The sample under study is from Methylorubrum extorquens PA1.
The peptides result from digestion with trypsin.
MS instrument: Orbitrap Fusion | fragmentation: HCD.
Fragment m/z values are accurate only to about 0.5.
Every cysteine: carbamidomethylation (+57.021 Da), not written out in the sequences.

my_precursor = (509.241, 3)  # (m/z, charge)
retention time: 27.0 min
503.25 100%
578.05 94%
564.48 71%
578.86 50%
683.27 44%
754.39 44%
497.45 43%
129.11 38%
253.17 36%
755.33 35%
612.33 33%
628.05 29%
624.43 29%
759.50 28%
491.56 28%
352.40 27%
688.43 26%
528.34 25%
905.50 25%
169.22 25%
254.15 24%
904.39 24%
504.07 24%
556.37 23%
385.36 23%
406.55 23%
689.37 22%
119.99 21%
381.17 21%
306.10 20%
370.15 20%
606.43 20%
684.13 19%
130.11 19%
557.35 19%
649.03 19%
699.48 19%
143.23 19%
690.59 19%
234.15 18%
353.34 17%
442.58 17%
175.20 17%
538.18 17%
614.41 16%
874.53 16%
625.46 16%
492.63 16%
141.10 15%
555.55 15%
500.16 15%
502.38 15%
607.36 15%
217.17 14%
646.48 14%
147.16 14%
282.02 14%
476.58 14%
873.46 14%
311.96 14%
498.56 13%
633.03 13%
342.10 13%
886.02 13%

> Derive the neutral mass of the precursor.
The value is 1524.701 Da, the product of (m/z − 1.00728) and 3.

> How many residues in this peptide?
It has 14 residues.

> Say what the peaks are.
ion	m/z
F immonium	119.99
y(1)-H2O	129.11
y(1)	147.16
y(2)	234.15
y(3)	381.17
p-H2O+++	503.25
b(11)-H2O++	564.48
y(5)	624.43
y(5) isotope	625.46
y(12)++	649.03
y(13)++	699.48

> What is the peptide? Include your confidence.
{"QTGRADAAMQDFSK": "near certain"}

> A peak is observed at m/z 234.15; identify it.
Peak m/z 234.15 -> y(2): the last 2 residues (SK), charge 1+.